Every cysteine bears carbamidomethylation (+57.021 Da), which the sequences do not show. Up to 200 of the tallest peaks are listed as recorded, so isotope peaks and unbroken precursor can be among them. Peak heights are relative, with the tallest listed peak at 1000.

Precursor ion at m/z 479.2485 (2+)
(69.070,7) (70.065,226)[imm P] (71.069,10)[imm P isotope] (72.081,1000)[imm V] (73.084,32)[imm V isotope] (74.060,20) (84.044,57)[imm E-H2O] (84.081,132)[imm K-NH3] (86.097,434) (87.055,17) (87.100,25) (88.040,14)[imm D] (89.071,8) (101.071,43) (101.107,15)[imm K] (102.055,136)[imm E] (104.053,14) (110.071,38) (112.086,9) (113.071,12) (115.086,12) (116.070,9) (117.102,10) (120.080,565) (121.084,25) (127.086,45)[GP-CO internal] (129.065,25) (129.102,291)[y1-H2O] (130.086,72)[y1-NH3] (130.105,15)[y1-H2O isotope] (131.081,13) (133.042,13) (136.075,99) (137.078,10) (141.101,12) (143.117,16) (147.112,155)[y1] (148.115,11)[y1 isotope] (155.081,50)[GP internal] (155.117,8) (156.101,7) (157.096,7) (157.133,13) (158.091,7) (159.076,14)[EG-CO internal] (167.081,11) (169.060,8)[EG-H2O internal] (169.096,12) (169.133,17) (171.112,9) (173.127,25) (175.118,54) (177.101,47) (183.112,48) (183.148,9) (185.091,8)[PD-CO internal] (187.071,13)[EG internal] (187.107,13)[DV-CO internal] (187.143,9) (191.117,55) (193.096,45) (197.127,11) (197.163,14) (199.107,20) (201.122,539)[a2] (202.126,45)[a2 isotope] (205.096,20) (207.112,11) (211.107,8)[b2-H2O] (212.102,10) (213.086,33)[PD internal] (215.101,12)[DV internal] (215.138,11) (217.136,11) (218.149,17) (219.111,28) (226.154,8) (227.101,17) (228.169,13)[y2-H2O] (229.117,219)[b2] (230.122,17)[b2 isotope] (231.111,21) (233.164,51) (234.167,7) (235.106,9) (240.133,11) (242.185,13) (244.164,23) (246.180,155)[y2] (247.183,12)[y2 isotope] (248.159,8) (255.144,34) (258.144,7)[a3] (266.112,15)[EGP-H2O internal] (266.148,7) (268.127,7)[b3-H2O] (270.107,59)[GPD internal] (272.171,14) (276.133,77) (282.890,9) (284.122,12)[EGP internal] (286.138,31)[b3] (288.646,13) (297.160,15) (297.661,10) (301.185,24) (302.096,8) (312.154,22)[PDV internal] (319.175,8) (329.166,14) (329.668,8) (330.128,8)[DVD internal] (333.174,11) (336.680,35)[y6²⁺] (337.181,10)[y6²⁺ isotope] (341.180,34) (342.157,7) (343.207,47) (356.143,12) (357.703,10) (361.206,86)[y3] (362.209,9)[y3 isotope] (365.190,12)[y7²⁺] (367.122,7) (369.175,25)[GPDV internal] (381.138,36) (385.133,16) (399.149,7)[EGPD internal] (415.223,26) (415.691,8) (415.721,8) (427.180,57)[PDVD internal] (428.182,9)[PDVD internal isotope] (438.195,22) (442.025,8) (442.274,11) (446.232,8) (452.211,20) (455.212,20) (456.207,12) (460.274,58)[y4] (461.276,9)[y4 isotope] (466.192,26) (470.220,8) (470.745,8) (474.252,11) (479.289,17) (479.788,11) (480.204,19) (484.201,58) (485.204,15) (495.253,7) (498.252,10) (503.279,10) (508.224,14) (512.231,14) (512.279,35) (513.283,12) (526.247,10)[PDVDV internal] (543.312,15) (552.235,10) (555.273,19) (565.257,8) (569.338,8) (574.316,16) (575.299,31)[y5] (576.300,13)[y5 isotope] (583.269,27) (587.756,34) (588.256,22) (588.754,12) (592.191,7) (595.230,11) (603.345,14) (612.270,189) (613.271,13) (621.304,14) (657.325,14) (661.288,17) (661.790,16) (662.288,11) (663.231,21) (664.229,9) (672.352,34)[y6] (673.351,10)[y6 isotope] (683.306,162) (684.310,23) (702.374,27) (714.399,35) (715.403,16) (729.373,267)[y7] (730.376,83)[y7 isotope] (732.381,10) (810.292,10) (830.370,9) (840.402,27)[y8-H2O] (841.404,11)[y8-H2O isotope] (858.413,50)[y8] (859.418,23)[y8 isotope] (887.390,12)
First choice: VEGPDVDVK (99%)
Formula: C41H68N10O16; Calculated monoisotopic mass: 956.4815 Da; Precursor error: +1.0 ppm; Cleavages seen: 8 of 8; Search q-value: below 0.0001; Protein match: AHNAK nucleoprotein (AHNAK, A0A671VWS5); Neutral mass: 956.482 Da; Stretches of unproven order: none

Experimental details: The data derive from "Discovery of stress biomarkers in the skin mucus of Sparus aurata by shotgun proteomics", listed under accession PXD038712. The sample was obtained from Sparus aurata. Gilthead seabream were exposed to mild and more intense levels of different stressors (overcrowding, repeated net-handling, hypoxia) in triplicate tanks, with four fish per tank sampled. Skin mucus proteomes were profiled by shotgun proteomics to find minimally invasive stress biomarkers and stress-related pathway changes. Sample details: material: skin mucus; treatment: hypoxia. Digestion: trypsin. The data come from Q Exactive.